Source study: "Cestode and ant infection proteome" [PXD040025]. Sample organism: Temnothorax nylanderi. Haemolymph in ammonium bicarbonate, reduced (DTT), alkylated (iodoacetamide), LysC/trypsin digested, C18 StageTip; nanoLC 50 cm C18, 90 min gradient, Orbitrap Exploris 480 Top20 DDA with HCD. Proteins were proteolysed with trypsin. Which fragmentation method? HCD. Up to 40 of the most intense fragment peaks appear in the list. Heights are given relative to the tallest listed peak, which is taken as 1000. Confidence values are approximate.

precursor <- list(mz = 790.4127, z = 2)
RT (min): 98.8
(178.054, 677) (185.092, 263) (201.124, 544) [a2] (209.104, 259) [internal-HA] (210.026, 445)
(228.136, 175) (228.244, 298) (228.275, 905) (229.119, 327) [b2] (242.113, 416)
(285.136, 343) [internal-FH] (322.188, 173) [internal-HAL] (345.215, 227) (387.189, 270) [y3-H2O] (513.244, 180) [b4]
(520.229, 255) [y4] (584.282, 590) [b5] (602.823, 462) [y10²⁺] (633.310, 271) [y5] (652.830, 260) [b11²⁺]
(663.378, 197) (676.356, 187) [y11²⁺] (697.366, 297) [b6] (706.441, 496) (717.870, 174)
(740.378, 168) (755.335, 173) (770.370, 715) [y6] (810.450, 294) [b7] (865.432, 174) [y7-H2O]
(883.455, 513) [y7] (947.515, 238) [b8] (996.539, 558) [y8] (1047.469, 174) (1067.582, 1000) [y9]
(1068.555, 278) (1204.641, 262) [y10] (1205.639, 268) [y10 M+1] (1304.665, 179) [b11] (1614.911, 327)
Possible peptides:
- DLFHALIHLDEEK - very high, 99%
Mods: none | Chemical formula: C72H110N18O22 | Calculated monoisotopic mass: 1578.8042 Da | Measured neutral mass: 1578.811 Da | Residues whose order the peaks leave open: D1-L2, D10-E11, E12-K13